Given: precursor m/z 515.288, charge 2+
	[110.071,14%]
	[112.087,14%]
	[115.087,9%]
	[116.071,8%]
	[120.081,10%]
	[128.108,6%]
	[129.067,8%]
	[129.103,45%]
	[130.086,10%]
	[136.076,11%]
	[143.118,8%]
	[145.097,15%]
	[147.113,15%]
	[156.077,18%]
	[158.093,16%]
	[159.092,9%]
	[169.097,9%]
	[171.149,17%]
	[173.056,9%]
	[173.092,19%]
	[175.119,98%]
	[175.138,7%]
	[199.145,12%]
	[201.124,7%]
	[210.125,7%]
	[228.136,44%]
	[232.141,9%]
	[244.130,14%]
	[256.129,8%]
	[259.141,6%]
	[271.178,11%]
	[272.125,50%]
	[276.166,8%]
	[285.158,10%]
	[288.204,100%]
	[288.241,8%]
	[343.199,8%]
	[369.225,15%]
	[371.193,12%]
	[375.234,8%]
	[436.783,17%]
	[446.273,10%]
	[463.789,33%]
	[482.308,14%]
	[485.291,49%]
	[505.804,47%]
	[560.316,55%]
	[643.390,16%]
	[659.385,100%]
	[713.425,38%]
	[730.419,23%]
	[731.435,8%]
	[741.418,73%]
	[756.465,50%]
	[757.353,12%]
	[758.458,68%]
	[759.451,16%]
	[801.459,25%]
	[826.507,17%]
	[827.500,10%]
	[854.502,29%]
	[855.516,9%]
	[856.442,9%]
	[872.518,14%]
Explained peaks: 175.119 y1, 276.166 y2, 375.234 y3, 446.273 y4, 560.316 y5, 659.385 y6, 758.458 y7, 173.056 b2, 272.125 b3, 371.193 b4, 158.093 y1-NH3, 259.141 y2-NH3, 244.130 a3, 343.199 a4, 285.158 internal-VNA, 112.087 Imm-R-NH3
Best hit: GDVVVNAVTR - 99%
Formula: C43H76N14O15
Monoisotopic mass: 1028.5615 Da
Explained intensity: 33%
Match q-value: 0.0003
Protein match: Microvitellogenin-like (A0A8R2DPG3)
Protein positions: 59-68
Likely interfering peptide: TAVC(+57.02)DIPPR, charge 2, m/z 514.76; its peaks: 173.092 b2, 369.225 y3, 482.308 y4, 757.353 b7, 856.442 y7

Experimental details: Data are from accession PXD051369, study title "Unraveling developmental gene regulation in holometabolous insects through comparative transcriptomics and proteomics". In terms of species, the sample is from Bombyx mori. Sample details: material: whole animal; time: pupa, day 3 post-pupation; stage: pupa. Proteolysis was carried out with trypsin. Instrument and fragmentation method: Orbitrap Exploris 480, HCD.